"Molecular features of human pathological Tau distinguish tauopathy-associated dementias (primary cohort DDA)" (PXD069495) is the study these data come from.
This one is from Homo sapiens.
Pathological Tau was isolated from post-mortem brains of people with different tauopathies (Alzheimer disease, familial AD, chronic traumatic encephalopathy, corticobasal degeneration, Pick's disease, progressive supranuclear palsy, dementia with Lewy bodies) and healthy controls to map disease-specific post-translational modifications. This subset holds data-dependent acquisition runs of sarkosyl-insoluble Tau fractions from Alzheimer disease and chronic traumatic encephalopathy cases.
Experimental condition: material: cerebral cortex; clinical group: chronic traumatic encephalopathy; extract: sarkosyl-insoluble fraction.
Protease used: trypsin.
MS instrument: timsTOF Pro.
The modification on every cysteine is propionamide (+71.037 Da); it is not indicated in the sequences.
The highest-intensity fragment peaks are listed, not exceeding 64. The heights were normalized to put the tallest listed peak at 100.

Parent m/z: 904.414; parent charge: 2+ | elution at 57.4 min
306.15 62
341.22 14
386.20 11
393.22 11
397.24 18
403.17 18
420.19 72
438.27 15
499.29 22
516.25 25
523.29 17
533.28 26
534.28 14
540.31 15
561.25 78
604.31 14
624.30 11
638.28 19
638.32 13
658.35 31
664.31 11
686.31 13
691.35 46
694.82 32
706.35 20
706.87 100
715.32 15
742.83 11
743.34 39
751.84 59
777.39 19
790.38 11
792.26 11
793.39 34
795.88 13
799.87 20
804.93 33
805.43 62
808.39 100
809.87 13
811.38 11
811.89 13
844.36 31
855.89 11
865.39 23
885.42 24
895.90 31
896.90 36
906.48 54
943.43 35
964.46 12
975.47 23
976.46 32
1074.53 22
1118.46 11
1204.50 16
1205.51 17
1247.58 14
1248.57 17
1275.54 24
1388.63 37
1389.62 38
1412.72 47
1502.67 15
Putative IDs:
1. GEMSRPGEVCSALNLC: 0.99
Chemical formula: C72H122N22O26S3; Calculated mass: 1806.8063 Da; Explained intensity: 54%; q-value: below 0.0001; Protein match: Prosaposin (PSAP, P07602); Measured neutral mass: 1806.813 Da; Termini: one end was not made by the enzyme; Residues the ladder does not order: G1-E2, M3-R5, P6-G7
Fragment ions:
m/z 306.15: y2
m/z 341.22: internal-LNL
m/z 386.20: internal-SALN
m/z 420.19: y3
m/z 516.25: y4-17
m/z 533.28: y4
m/z 561.25: b5
m/z 604.31: y5
m/z 638.28: b12^2+
m/z 686.31: b13-17^2+
m/z 691.35: y6
m/z 694.82: b13^2+
m/z 715.32: b7
m/z 742.83: b14-18^2+
m/z 743.34: b14-17^2+
m/z 751.84: b14^2+
m/z 799.87: b15-17^2+
m/z 808.39: b15^2+
m/z 811.38: y14^2+
m/z 844.36: b8
m/z 865.39: y7
m/z 895.90: p-17^2+
m/z 943.43: b9
m/z 964.46: y8
m/z 1204.50: b11
m/z 1205.51: b11 iso1
m/z 1247.58: y11
m/z 1275.54: b12
m/z 1388.63: b13
m/z 1389.62: b13 iso1
m/z 1502.67: b14